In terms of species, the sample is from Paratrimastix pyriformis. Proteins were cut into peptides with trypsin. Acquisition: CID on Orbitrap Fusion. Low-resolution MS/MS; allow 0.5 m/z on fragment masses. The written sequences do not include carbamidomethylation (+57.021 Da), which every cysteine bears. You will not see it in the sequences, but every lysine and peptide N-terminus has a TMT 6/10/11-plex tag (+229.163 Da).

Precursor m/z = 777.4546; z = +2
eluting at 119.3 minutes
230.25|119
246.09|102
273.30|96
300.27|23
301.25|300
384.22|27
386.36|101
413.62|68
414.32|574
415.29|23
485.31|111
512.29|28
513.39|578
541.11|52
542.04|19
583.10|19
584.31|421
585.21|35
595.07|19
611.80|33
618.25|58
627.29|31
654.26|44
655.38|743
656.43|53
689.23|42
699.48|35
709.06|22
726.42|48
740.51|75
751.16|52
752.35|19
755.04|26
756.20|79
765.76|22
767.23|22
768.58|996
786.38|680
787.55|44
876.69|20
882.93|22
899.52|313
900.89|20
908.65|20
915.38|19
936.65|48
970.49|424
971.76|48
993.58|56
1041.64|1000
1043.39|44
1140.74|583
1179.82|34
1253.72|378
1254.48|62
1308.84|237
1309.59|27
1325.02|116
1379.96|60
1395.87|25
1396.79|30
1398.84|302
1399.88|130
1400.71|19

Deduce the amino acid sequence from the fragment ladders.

Neutral precursor mass: 1552.895 Da, from m/z 777.4546 at charge 2+.

Reading from the C-terminal end, the y series starts at water plus a proton (19.018):
y2 246.09: +227.07 = maybe A + R, or L/I + N, or Q + V; order not shown
y ion 618.25: +372.16 = possibly W + W
y ion 689.23: +70.98 = A
y ion 786.38: +97.15 = P
y ion 899.52: +113.14 = L/I
y ion 970.49: +70.97 = A
y ion 1041.64: +71.15 = A
y ion 1140.74: +99.10 = V
y ion 1253.72: +112.98 = L/I
The gap from the last y ion to the whole peptide (MH+) is 300.18, which corresponds to A with the terminal +229.16

Here is the b series, read from the N-terminus and starting from a proton (1.007):
b1 301.25: +300.24 = A with the terminal +229.16
b2 414.32: +113.07 = L/I
b3 513.39: +99.07 = V
b4 584.31: +70.92 = A
b5 655.38: +71.07 = A
b ion 936.65: +281.27 = a stretch of undetermined residues
b ion 993.58: +56.93 = G
b ion 1179.82: +186.24 = W
b ion 1308.84: +129.02 = E
b ion 1379.96: +71.12 = A
From the final b ion to the full peptide (MH+, water subtracted): 155.93 = R

The spectrum is assigned to ALVAALPAGWEAR, calculated mass 1552.893 Da. The mass differences alone cannot distinguish L from I.

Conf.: 99%
Labelled peaks: 246.09 -> y(2) | 273.30 -> a(1) | 301.25 -> b(1) | 386.36 -> a(2) | 414.32 -> b(2) | 415.29 -> b(2) iso1 | 485.31 -> a(3) | 513.39 -> b(3) | 584.31 -> b(4) | 585.21 -> b(4) iso1 | 618.25 -> y(5) | 655.38 -> b(5) | 656.43 -> b(5) iso1 | 689.23 -> y(6) | 740.51 -> a(6) | 786.38 -> y(7) | 787.55 -> y(7) iso1 | 899.52 -> y(8) | 908.65 -> a(8) | 936.65 -> b(8) | 970.49 -> y(9) | 993.58 -> b(9) | 1041.64 -> y(10) | 1140.74 -> y(11) | 1179.82 -> b(10) | 1253.72 -> y(12) | 1308.84 -> b(11) | 1379.96 -> b(12)